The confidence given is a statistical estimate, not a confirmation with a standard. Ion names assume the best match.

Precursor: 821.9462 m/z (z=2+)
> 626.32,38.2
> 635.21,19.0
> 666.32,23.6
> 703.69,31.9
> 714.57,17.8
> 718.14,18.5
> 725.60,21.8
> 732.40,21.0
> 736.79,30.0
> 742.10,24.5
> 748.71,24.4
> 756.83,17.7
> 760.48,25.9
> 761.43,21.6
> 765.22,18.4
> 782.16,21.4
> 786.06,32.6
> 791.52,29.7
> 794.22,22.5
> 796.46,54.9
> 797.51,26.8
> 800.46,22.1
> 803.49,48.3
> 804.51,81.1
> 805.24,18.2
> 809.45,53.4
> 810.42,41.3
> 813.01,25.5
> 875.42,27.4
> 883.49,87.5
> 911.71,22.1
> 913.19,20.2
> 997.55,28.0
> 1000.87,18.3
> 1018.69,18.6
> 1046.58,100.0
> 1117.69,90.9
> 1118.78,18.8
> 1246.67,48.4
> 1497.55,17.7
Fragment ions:
m/z 626.32: y5
m/z 760.48: b7
m/z 796.46: y7
m/z 797.51: y7 isotope
m/z 813.01: precursor-H2O++
m/z 883.49: y8
m/z 1046.58: y9
m/z 1117.69: y10
m/z 1118.78: y10 isotope
m/z 1246.67: y11
Rank 1: IGILEAYSGIFQGFK
How sure: 99%
Mods: none
Calculated mass: 1641.8766 Da
Precursor mass error: +0.7 ppm
Intensity explained: 39%

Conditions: This one is from Ceratopteris richardii. Experimental condition: run type: fraction series; material: frond extract; extract: native extract, size exclusion chromatography. Digestion enzyme: trypsin. Spectra were acquired on Orbitrap Fusion. Fragment m/z values are accurate only to about 0.5.